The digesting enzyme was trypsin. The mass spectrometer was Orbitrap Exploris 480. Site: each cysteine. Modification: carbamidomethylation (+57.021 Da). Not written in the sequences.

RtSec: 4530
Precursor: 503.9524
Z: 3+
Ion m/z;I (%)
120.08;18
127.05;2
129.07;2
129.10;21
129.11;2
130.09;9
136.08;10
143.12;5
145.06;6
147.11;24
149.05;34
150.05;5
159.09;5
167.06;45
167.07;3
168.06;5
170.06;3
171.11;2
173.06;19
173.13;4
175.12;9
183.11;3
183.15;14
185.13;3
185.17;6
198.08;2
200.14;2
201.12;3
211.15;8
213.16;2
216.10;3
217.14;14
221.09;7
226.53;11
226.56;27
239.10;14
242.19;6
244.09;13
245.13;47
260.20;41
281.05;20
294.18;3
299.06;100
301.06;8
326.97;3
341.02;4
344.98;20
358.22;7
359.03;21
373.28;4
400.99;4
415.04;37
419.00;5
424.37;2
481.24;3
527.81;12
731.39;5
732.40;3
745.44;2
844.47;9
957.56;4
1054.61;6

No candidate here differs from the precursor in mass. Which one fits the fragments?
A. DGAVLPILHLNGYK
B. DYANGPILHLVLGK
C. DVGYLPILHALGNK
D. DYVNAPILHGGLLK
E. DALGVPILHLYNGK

Option: A; peptide: DGAVLPILHLNGYK. How many b and y ions does each candidate match? 9 for A, 1 for B, 1 for C, 3 for D and 7 for E.

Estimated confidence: 99%
Interpreted peaks:
* 147.11 = y1
* 129.10 = y1-H2O
* 173.06 = b2
* 244.09 = b3
* 527.81 = y9++
* 136.08 = Y immonium
* 844.47 = y7
* 130.09 = y1-NH3
* 145.06 = a2
* 1054.61 = y9
* 731.39 = y6
* 957.56 = y8
* 216.10 = a3
* 481.24 = y4